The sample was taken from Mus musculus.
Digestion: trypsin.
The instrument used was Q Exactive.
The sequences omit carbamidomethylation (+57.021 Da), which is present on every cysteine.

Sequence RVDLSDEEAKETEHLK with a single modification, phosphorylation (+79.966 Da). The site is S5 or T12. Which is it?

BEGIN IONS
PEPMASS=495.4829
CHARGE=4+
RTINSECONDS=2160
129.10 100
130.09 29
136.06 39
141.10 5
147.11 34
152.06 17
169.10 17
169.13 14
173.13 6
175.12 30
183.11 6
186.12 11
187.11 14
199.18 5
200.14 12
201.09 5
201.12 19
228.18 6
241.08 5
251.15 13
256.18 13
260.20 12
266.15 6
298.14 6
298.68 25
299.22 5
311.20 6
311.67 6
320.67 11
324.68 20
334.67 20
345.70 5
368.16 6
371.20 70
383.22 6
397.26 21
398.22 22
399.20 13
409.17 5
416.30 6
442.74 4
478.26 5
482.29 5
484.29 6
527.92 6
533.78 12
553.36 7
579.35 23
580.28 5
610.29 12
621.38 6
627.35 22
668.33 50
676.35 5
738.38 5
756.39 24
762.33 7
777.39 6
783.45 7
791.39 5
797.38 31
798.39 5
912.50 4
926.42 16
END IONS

S5, not T12, is consistent with y8++ at 478.26, y5 at 627.35 and y6 at 756.39. The modification is placed on S5, which gives RVDLS[+79.9663]DEEAKETEHLK.

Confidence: almost certain
Ions assigned:
129.10	y1-H2O
130.09	y1-NH3
147.11	y1
200.14	internal AK
201.09	internal EA
228.18	a2
251.15	internal HL
256.18	b2
260.20	y2
334.67	b6-H3PO4++
368.16	internal TEH
371.20	b3
397.26	y3
399.20	b7-H3PO4++
442.74	y7++
478.26	y8++
484.29	b4
533.78	y9-H2O++
627.35	y5
668.33	b6-H3PO4
738.38	y6-H2O
756.39	y6
797.38	b7-H3PO4
926.42	b8-H3PO4